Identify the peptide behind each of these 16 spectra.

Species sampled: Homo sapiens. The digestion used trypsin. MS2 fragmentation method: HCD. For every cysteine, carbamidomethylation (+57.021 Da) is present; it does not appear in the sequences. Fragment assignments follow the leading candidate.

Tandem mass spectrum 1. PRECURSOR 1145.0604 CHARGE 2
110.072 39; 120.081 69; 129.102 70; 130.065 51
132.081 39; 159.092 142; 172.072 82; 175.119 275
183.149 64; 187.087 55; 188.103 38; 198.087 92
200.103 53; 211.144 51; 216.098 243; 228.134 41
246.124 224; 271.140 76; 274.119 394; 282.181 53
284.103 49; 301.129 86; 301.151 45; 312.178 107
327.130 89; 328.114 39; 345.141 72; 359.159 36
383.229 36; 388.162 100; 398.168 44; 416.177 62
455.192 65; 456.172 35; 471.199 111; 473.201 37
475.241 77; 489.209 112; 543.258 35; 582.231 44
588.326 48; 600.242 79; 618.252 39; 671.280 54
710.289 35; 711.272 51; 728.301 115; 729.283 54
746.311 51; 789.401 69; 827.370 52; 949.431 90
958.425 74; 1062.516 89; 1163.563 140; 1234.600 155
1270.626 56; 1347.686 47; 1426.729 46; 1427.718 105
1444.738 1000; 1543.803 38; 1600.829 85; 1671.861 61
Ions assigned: y1 = 175.119, y2 = 312.178, y3 = 475.241, y4 = 588.326, y6 = 789.401, y7 = 949.431, y8 = 1062.516, y9 = 1163.563, y10 = 1234.600, y11 = 1347.686, y12 = 1444.738, y13 = 1543.803, y14 = 1600.829, y15 = 1671.861, b2 = 274.119, b3 = 388.162, b4 = 489.209, b5 = 618.252, b7 = 746.311, y12-H2O = 1426.729, y12-NH3 = 1427.718, b4-H2O = 471.199, b5-H2O = 600.242, b6-H2O = 671.280, b7-H2O = 728.301, b7-NH3 = 729.283, b8-H2O = 827.370, a2 = 246.124, PL-CO internal = 183.149, NT-CO internal = 188.103, NT-H2O internal = 198.087, PL internal = 211.144, NT internal = 216.098, NL internal = 228.134, PLA internal = 282.181, WN internal = 301.129, NTE-H2O internal = 327.130, NTE internal = 345.141, TEAG internal = 359.159, PLAT internal = 383.229, NTEA internal = 416.177, immonium H = 110.072, immonium W = 159.092
Top candidate: SWNTEAGVPLATLCSNLYHR [almost certain]
Explained intensity: 82%
Species: Homo sapiens
Precursor neutral mass: 2288.106 Da

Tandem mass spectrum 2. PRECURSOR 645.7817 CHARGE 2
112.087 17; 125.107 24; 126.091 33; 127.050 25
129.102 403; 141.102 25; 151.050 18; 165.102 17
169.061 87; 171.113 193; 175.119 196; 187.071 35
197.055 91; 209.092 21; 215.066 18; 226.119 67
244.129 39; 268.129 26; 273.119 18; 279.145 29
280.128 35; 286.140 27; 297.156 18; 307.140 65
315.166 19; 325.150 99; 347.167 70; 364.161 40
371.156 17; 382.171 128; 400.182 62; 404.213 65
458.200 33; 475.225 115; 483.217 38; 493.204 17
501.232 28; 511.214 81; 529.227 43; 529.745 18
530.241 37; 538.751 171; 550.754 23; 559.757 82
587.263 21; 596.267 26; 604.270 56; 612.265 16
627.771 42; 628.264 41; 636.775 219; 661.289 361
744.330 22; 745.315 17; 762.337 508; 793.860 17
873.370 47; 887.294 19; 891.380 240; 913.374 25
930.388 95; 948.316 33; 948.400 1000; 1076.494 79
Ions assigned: y1 = 175.119, y3 = 347.167, y4 = 475.225, y5 = 604.270, y6 = 661.289, y7 = 762.337, y8 = 891.380, y9 = 948.400, y10 = 1076.494, y10^2 = 538.751, y11^2 = 596.267, b2 = 215.066, b4 = 400.182, b5 = 529.227, y2-NH3 = 273.119, y4-NH3 = 458.200, y7-H2O = 744.330, y7-NH3 = 745.315, y8-H2O = 873.370, y9-H2O = 930.388, y10-H2O^2 = 529.745, y10-NH3^2 = 530.241, y11-H2O^2 = 587.263, b2-H2O = 197.055, b3-H2O = 325.150, b4-H2O = 382.171, b5-H2O = 511.214, b6-H2O = 612.265, a2 = 187.071, a3 = 315.166, a5 = 501.232, prec-H2O^2 = 636.775, DK internal = 244.129, immonium R-NH3 = 112.087
Top candidate: [Acetyl]-GDKGETGEQGDR [almost certain]
Explained intensity: 72%
Species: Homo sapiens
Precursor neutral mass: 1289.549 Da

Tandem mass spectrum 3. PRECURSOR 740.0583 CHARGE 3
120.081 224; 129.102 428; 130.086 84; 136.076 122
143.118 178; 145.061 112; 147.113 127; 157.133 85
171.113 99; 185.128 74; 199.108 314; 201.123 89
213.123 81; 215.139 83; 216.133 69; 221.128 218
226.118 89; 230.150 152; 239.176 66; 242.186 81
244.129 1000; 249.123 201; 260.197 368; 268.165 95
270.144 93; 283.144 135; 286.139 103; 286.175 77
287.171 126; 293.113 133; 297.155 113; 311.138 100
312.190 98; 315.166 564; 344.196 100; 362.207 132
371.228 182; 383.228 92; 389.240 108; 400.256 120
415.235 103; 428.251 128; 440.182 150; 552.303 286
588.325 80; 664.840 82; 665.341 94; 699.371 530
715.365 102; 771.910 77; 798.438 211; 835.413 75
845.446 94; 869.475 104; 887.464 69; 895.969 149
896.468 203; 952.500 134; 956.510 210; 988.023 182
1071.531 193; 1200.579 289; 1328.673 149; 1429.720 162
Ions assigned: y1 = 147.113, y2 = 260.197, y3 = 389.240, y4 = 552.303, y5 = 699.371, y6 = 798.438, y7 = 869.475, y8 = 956.510, y9 = 1071.531, y10 = 1200.579, y11 = 1328.673, y11^2 = 664.840, y12 = 1429.720, y12^2 = 715.365, y13^2 = 771.910, y14^2 = 845.446, y15^2 = 895.969, y16^2 = 952.500, y17^2 = 988.023, b2 = 145.061, b3 = 244.129, b4 = 315.166, b5 = 428.251, y1-H2O = 129.102, y1-NH3 = 130.086, y2-H2O = 242.186, y3-H2O = 371.228, b3-H2O = 226.118, b4-H2O = 297.155, a3 = 216.133, a4 = 287.171, a5 = 400.256, VA-CO internal = 143.118, AI-CO internal = 157.133, VA internal = 171.113, AI internal = 185.128, IT internal = 215.139, TF-CO internal = 221.128, TK internal = 230.150, TF internal = 249.123, AIT-H2O internal = 268.165, FY-CO internal = 283.144, AIT internal = 286.175, YE internal = 293.113, FY internal = 311.138, ITF-H2O internal = 344.196, ITF internal = 362.207, FYE internal = 440.182, immonium F = 120.081, immonium Y = 136.076, y11^2+i = 665.341, y15^2+i = 896.468
Top candidate: SGVAITFLTKEDSAVFYELK [almost certain]
Explained intensity: 88%
Species: Homo sapiens
Precursor neutral mass: 2217.153 Da

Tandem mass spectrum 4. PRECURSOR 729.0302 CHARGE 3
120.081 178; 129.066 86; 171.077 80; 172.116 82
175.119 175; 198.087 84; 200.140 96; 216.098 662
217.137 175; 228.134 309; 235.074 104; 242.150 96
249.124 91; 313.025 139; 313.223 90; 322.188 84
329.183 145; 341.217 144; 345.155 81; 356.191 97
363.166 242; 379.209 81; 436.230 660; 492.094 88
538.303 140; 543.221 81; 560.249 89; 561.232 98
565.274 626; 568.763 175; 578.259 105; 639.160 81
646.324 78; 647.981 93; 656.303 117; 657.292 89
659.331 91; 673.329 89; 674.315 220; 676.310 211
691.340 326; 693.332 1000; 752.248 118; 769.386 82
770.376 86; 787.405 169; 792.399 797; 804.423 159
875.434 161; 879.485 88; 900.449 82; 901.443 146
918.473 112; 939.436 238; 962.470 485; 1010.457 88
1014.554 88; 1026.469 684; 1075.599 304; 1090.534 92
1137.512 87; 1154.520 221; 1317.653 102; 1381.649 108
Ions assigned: y1 = 175.119, y2 = 322.188, y3 = 379.209, y4 = 436.230, y5 = 565.274, y6 = 693.332, y7 = 792.399, y8 = 939.436, y9 = 1026.469, y10 = 1154.520, y13 = 1381.649, b2 = 216.098, b3 = 363.166, b5 = 578.259, b6 = 691.340, b7 = 804.423, b9 = 918.473, y6-NH3 = 676.310, y8-CH4SO = 875.434, y9-CH4SO = 962.470, y10-CH4SO = 1090.534, y10-H2O^2 = 568.763, y13-CH4SO = 1317.653, b2-H2O = 198.087, b3-H2O = 345.155, b5-H2O = 560.249, b5-NH3 = 561.232, b6-H2O = 673.329, b6-NH3 = 674.315, b7-NH3 = 787.405, b9-H2O = 900.449, b9-NH3 = 901.443, NL-CO internal = 200.140, NL internal = 228.134, SM[Oxidation] internal = 235.074, LQ internal = 242.150, FT internal = 249.124, TNL internal = 329.183, NLL internal = 341.217, GGLQ internal = 356.191, immonium F = 120.081
Top candidate: TNFTNLLGGLQSM[Oxidation]VQEGGFR [almost certain]
Explained intensity: 80%
Species: Homo sapiens
Precursor neutral mass: 2184.069 Da

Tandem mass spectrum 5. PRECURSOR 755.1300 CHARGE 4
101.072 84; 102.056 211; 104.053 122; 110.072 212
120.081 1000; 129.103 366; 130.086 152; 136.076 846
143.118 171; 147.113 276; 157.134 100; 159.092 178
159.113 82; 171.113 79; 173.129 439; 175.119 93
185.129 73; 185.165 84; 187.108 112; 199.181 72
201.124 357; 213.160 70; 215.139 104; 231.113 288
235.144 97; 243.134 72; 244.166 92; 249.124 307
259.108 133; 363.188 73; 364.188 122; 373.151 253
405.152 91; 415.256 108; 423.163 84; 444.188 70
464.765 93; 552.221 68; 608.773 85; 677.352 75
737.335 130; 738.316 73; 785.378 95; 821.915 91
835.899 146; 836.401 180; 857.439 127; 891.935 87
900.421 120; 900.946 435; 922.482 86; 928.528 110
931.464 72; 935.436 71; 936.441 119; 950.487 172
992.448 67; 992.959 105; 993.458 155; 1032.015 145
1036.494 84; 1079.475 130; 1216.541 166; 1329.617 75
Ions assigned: y1 = 175.119, y8 = 935.436, y9 = 992.448, y10 = 1079.475, y11 = 1216.541, y11^2 = 608.773, y12 = 1329.617, y15^2 = 821.915, y16^2 = 857.439, y17^2 = 900.946, y18^2 = 950.487, y19^2 = 1032.015, y17-H2O^2 = 891.935, SLY internal = 364.188, immonium Q = 101.072, immonium E = 102.056, immonium M = 104.053, immonium H = 110.072, immonium Y = 136.076
Top candidate: [Acetyl]-AEDLVGKSLYVSATVILHSGSDMVQAER [highly likely]
Explained intensity: 32%
Species: Homo sapiens
Precursor neutral mass: 3016.491 Da

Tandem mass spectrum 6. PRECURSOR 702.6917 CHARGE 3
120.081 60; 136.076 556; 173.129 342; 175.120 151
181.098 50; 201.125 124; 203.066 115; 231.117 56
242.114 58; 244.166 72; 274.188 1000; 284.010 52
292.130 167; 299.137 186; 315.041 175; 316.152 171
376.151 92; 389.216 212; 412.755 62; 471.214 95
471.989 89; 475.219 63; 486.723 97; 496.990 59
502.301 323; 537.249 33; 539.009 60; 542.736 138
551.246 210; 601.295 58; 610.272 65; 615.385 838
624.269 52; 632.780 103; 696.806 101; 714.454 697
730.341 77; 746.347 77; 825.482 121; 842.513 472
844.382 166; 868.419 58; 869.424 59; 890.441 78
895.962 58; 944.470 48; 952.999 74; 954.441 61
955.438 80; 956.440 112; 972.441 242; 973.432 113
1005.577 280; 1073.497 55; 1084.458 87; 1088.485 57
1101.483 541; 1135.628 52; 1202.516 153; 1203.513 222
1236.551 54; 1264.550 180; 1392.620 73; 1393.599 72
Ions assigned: y1 = 175.120, y2 = 274.188, y3 = 389.216, y4 = 502.301, y5 = 615.385, y6 = 714.454, y7 = 842.513, y8 = 1005.577, y14^2 = 895.962, b2 = 203.066, b3 = 316.152, b5 = 601.295, b6 = 730.341, b7 = 844.382, b8 = 972.441, b8^2 = 486.723, b9 = 1101.483, b9^2 = 551.246, b10 = 1264.550, b10^2 = 632.780, b11 = 1392.620, b11^2 = 696.806, b12^2 = 746.347, y7-NH3 = 825.482, y7-H2O^2 = 412.755, b9-NH3 = 1084.458, b9-NH3^2 = 542.736, b10-NH3^2 = 624.269, a9 = 1073.497, a10 = 1236.551, YQ internal = 292.130, immonium Y = 136.076
Top candidate: SDLERQ[Deamidated]NQEYQVLLDVR [highly likely]; SDLERQN[Deamidated]QEYQVLLDVR [less likely]
Positional isomers that this scan does not fully resolve.
Explained intensity: 72%
Precursor neutral mass: 2105.053 Da

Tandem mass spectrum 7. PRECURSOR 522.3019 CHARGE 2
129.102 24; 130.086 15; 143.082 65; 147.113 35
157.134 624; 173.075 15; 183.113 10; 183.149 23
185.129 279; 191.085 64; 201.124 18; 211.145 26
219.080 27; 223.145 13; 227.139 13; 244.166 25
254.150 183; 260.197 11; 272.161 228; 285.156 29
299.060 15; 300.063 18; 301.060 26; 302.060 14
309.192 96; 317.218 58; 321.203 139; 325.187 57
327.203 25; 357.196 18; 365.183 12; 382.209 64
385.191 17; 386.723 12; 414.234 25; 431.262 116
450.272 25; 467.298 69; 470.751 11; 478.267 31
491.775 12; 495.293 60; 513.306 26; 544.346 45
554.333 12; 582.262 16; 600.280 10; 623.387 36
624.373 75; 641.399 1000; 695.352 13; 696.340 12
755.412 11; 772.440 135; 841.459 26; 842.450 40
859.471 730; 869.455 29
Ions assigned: y1 = 147.113, y2 = 260.197, y3 = 317.218, y4 = 431.262, y5 = 544.346, y6 = 641.399, y6^2 = 321.203, y7 = 772.440, y7^2 = 386.723, y8 = 859.471, b2 = 185.129, b3 = 272.161, y1-H2O = 129.102, y1-NH3 = 130.086, y4-NH3 = 414.234, y6-NH3 = 624.373, y7-NH3 = 755.412, y8-H2O = 841.459, y8-NH3 = 842.450, y9-NH3^2 = 478.267, b3-H2O = 254.150, b4-H2O = 385.191, a2 = 157.134, a3 = 244.166, LS-H2O internal = 183.113, PL-CO internal = 183.149, SM-CO internal = 191.085, LS internal = 201.124, PL internal = 211.145, SM internal = 219.080, LNG internal = 285.156, PLN internal = 325.187, PLNG internal = 382.209, PLNGL internal = 495.293
Top candidate: ALSMPLNGLK [almost certain]
Explained intensity: 88%
Species: Homo sapiens
Precursor neutral mass: 1042.589 Da

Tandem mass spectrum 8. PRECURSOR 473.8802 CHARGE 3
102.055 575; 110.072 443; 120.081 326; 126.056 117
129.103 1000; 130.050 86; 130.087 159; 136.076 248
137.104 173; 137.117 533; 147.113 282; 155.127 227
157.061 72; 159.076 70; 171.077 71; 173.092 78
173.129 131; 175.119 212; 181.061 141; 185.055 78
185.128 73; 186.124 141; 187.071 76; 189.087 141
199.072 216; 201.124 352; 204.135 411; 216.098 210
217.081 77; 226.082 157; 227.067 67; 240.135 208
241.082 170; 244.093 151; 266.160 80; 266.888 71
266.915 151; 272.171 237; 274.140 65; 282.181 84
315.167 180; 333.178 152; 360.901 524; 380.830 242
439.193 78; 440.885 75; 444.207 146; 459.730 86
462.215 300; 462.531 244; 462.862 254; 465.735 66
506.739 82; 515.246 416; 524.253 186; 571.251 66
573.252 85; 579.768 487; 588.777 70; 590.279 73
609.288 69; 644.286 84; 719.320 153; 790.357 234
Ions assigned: y1 = 147.113, y2 = 204.135, y3 = 333.178, y4 = 462.215, y5 = 590.279, y6 = 719.320, y7 = 790.357, y8^2 = 459.730, y9^2 = 524.253, y10^2 = 588.777, b2 = 244.093, y1-H2O = 129.103, y1-NH3 = 130.087, y2-H2O = 186.124, y3-H2O = 315.167, y4-H2O = 444.207, y5-NH3 = 573.252, y9-H2O^2 = 515.246, y10-H2O^2 = 579.768, y11-H2O^2 = 644.286, b2-H2O = 226.082, b2-NH3 = 227.067, a2 = 216.098, immonium E = 102.055
Top candidate: NEEQ[Deamidated]KAEQEEGK [almost certain]
Explained intensity: 46%
Species: Homo sapiens
Precursor neutral mass: 1418.619 Da

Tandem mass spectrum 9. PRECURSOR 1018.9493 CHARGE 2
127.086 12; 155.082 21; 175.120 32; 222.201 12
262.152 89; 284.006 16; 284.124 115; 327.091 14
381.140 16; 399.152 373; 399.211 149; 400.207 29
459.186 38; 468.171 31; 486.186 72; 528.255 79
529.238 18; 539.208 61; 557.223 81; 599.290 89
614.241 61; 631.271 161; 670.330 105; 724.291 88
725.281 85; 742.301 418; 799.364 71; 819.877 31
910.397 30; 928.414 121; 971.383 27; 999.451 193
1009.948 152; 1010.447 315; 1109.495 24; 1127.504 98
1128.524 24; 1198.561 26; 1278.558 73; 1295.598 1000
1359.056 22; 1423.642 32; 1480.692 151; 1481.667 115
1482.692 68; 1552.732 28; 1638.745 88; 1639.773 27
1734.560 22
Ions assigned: y1 = 175.120, y2 = 262.152, y3 = 399.211, y4 = 528.255, y5 = 599.290, y6 = 670.330, y7 = 799.364, y8 = 928.414, y9 = 999.451, y10 = 1127.504, y11 = 1198.561, y12 = 1295.598, y13 = 1423.642, y14 = 1480.692, y16 = 1638.745, y16^2 = 819.877, b2 = 155.082, b3 = 284.124, b4 = 399.152, b5 = 486.186, b6 = 557.223, b7 = 614.241, b8 = 742.301, b10 = 910.397, b12 = 1109.495, y12-NH3 = 1278.558, b4-H2O = 381.140, b5-H2O = 468.171, b6-H2O = 539.208, b8-H2O = 724.291, b8-NH3 = 725.281, a2 = 127.086, prec-H2O^2 = 1009.948, prec-NH3^2 = 1010.447
Top candidate: PGEDSAGQPAQAEEAAEHSR [almost certain]
Explained intensity: 88%
Species: Homo sapiens
Precursor neutral mass: 2035.884 Da

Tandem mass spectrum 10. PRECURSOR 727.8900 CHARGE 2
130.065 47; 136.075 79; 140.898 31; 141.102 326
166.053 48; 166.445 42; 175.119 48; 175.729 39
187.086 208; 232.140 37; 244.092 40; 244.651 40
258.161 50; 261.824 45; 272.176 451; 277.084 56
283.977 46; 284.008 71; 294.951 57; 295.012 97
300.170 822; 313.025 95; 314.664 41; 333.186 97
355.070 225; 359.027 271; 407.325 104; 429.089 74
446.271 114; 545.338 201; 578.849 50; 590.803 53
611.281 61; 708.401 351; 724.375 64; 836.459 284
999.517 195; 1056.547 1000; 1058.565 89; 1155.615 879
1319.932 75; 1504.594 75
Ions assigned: y1 = 175.119, y2 = 232.140, y3 = 333.186, y4 = 446.271, y5 = 545.338, y6 = 708.401, y7 = 836.459, y8 = 999.517, y9 = 1056.547, y10 = 1155.615, b2 = 300.170, a2 = 272.176, immonium Y = 136.075
Top candidate: LWVGYQYVITGR [almost certain]
Explained intensity: 64%
Species: Homo sapiens
Precursor neutral mass: 1453.765 Da

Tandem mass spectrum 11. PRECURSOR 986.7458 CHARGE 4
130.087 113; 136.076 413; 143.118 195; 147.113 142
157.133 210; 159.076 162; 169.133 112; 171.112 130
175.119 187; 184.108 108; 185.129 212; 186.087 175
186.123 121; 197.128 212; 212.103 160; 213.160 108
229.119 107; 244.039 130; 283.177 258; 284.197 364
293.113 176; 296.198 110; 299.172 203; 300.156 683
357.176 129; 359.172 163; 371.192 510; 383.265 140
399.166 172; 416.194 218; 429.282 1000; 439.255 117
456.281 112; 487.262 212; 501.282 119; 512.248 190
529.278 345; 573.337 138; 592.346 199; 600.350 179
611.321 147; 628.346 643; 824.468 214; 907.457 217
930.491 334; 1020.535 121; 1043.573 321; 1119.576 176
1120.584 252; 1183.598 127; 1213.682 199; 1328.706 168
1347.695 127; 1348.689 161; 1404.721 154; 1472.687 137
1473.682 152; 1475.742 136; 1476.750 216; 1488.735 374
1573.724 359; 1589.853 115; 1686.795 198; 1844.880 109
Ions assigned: y1 = 147.113, y4 = 429.282, y5 = 592.346, y8 = 907.457, y9 = 1020.535, y10 = 1183.598, y12 = 1472.687, y13 = 1573.724, y14 = 1686.795, y16 = 1844.880, b2 = 212.103, b3 = 359.172, b4 = 416.194, b5 = 529.278, b6 = 628.346, b8 = 824.468, y1-NH3 = 130.087, b4-NH3 = 399.166, b5-NH3 = 512.248, b6-NH3 = 611.321, a2 = 184.108, a5 = 501.282, PGK internal = 283.177, VPV internal = 296.198, GQL internal = 299.172, LEN internal = 357.176, PVLE internal = 439.255, immonium Y = 136.076, y12+i = 1473.682
Top candidate: NPFGLVPVLENSQGQLIYESAITCEYLDEAYPGKK isolated at M+1 [highly likely]
Explained intensity: 47%
Species: Homo sapiens
Precursor neutral mass: 3942.954 Da (M+1 peak)
Looks chimeric with: AVIVIQDIFGWQLPNTR (2+), giving b2 = 171.112, y1 = 175.119, b3 = 284.197, b4 = 383.265, y4 = 487.262, y5 = 600.350

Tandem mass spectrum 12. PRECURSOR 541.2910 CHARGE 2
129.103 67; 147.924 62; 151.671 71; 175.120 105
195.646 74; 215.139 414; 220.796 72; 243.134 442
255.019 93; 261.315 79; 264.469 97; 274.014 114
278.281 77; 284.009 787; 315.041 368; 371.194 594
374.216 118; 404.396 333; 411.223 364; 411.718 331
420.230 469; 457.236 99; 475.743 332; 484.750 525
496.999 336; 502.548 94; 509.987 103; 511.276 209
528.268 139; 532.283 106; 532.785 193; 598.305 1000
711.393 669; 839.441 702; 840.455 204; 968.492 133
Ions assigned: y1 = 175.120, y3 = 374.216, y4 = 511.276, y5 = 598.305, y6 = 711.393, y7^2 = 420.230, y8 = 968.492, y8^2 = 484.750, b2 = 243.134, b3 = 371.194, y7-H2O^2 = 411.223, y7-NH3^2 = 411.718, y8-H2O^2 = 475.743, a2 = 215.139, prec-H2O^2 = 532.283, prec-NH3^2 = 532.785
Top candidate: IEQISHAQR [almost certain]
Explained intensity: 60%
Species: Homo sapiens
Precursor neutral mass: 1080.567 Da

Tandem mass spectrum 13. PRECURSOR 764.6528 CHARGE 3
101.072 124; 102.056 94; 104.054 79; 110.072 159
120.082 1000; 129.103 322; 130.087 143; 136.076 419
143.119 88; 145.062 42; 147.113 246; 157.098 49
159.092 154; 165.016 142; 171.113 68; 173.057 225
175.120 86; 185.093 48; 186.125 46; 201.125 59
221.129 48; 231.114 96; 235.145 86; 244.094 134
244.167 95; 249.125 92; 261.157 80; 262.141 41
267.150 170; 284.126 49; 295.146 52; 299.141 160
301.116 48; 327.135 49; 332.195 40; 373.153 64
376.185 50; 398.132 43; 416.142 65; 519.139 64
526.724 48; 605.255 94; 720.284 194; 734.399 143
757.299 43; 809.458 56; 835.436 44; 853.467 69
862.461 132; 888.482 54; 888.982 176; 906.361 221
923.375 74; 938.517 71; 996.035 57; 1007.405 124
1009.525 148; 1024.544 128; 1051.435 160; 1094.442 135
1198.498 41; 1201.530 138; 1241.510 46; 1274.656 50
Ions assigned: y1 = 147.113, y2 = 262.141, y3 = 376.185, y5 = 605.255, y6 = 720.284, y7 = 906.361, y8 = 1007.405, y9 = 1094.442, y10 = 1241.510, b2 = 295.146, b8 = 923.375, b9 = 1051.435, b10 = 1198.498, y1-H2O = 129.103, y1-NH3 = 130.087, a2 = 267.150, N[Deamidated]G-CO internal = 145.062, N[Deamidated]G internal = 173.057, FT-CO internal = 221.129, FT-H2O internal = 231.114, FT internal = 249.125, immonium Q = 101.072, immonium M = 104.054, immonium H = 110.072, immonium F = 120.082, immonium W = 159.092
Top candidate: FFTSHN[Deamidated]GMQFSTWDNDNDK [almost certain]
Explained intensity: 55%
Species: Homo sapiens
Precursor neutral mass: 2290.937 Da

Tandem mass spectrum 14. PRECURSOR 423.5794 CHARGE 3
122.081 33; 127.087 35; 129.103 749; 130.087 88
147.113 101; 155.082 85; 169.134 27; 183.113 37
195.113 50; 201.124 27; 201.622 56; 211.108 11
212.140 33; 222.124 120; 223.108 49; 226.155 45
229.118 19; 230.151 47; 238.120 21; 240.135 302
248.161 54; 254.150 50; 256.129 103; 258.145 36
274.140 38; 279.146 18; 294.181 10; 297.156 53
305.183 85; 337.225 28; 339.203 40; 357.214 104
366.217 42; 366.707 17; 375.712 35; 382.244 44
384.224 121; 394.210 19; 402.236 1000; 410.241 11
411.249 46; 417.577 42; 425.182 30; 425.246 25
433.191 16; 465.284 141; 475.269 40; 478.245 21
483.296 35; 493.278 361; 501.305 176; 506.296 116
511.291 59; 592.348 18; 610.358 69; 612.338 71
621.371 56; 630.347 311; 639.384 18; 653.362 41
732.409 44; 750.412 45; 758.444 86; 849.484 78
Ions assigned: y1 = 147.113, y2 = 248.161, y3 = 305.183, y4 = 402.236, y4^2 = 201.622, y5 = 501.305, y6 = 630.347, y7 = 758.444, y10^2 = 506.296, b2 = 258.145, b5 = 511.291, b6 = 639.384, y1-H2O = 129.103, y1-NH3 = 130.087, y4-H2O = 384.224, y5-H2O = 483.296, y6-H2O = 612.338, b2-H2O = 240.135, b3-H2O = 297.156, b4-H2O = 394.210, b5-H2O = 493.278, b6-H2O = 621.371, b7-H2O = 750.412, b7-H2O^2 = 375.712, b8-H2O = 849.484, b8-H2O^2 = 425.246, a2 = 230.151, prec-H2O^3 = 417.577, GP-CO internal = 127.087, GP internal = 155.082, EV-CO internal = 201.124, EV-H2O internal = 211.108, EV internal = 229.118, PGT-H2O internal = 238.120, GPV internal = 254.150, PGT internal = 256.129, VKE-H2O internal = 339.203, VKE internal = 357.214, KGPV internal = 382.244
Top candidate: EKGPVKEVPGTK [almost certain]
Explained intensity: 82%
Species: Homo sapiens
Precursor neutral mass: 1267.716 Da

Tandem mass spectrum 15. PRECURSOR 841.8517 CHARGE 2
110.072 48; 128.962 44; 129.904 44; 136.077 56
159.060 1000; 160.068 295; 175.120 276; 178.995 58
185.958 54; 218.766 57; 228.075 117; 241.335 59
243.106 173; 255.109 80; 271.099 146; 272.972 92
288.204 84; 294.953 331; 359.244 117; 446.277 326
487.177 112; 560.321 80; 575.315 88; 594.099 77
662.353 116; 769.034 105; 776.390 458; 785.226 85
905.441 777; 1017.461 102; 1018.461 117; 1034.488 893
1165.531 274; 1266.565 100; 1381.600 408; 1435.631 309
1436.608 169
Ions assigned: y1 = 175.120, y2 = 288.204, y3 = 359.244, y4 = 446.277, y5 = 575.315, y6 = 662.353, y7 = 776.390, y8 = 905.441, y9 = 1034.488, y10 = 1165.531, y11 = 1266.565, y12 = 1381.600, y9-NH3 = 1017.461, y9-NH3+i = 1018.461
Top candidate: [Acetyl]-MQDTMEENSESALR [highly likely]
Explained intensity: 54%
Species: Homo sapiens
Precursor neutral mass: 1681.689 Da

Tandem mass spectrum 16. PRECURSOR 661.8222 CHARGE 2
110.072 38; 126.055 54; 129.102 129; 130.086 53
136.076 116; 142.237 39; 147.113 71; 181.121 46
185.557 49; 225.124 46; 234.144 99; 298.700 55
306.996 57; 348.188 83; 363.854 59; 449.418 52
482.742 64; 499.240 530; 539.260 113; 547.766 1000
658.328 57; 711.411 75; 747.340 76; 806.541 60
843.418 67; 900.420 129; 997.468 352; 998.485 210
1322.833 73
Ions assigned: y1 = 147.113, y2 = 234.144, y3 = 348.188, y8 = 900.420, y9 = 997.468, y9^2 = 499.240, y10^2 = 547.766, y1-H2O = 129.102, y1-NH3 = 130.086, immonium Y = 136.076
Top candidate: LDPPGGQFYNSK [almost certain]
Explained intensity: 66%
Species: Homo sapiens
Precursor neutral mass: 1321.630 Da